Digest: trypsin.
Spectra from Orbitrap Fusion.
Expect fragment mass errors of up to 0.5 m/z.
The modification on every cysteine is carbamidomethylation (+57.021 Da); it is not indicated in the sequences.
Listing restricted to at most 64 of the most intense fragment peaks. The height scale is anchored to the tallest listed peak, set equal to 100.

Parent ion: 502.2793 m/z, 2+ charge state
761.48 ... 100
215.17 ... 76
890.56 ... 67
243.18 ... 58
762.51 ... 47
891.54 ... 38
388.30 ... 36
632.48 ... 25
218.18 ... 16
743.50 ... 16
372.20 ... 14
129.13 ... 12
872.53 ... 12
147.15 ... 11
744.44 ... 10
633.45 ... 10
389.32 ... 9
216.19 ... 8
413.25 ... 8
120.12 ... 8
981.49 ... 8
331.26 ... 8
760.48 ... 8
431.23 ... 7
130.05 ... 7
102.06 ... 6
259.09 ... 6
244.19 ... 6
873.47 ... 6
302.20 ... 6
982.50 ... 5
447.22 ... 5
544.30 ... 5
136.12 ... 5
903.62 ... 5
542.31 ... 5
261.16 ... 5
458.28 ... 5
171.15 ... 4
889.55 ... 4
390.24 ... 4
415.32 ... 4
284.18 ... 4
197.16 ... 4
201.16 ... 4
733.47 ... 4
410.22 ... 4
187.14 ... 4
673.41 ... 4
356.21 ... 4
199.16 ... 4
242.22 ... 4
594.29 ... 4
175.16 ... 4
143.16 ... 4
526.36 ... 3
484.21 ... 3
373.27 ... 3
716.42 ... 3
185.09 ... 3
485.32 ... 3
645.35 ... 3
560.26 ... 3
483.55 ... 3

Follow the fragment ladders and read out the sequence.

Precursor at m/z 502.2793 and 2+, hence neutral mass 1002.544 Da.

Reading the y ions from the C-terminus, with water plus a proton (19.018) as the start:
y1 147.15: +128.13 = K/Q
y2 218.18: +71.03 = A
y3 331.26: +113.08 = L/I
y4 388.30: +57.04 = G
y6 632.48: +244.18 = a gap (could be D + E, or F + P, or L/I + M, or M(+15.99) + P, in either order)
y7 761.48: +129.00 = E
y8 890.56: +129.08 = E
From the final y ion to the whole peptide (MH+): 112.99 = L/I

b ladder, read from the N-terminal end, beginning with a proton (1.007):
b2 243.18: +242.17 = a gap (could be E + L/I, or K/Q + N, in either order)
b3 372.20: +129.02 = E
b? 673.41: +301.21 = a gap (could be D + W, in either order)
Remainder from the last b ion to MH+ minus water: 312.13 = possibly R + R

Reading, N- to C-terminus: LEE<gap 244.18>GLA(K/Q) (unresolved stretches are given as masses). Leu and Ile weigh the same, so both are written L.

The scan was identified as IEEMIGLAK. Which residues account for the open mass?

MI weighs 244.125, for the gap of 244.18.
The whole peptide comes to 1002.542 Da, against 1002.544 measured.

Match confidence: almost certain
Fragment matches:
147.15,y1
218.18,y2
331.26,y3
388.30,y4
632.48,y6
761.48,y7
890.56,y8
243.18,b2
372.20,b3
673.41,b6
129.13,y1-H2O
201.16,y2-NH3
743.50,y7-H2O
872.53,y8-H2O
215.17,a2
645.35,a6
373.27,b3 iso1
389.32,y4 iso1
633.45,y6 iso1
762.51,y7 iso1
891.54,y8 iso1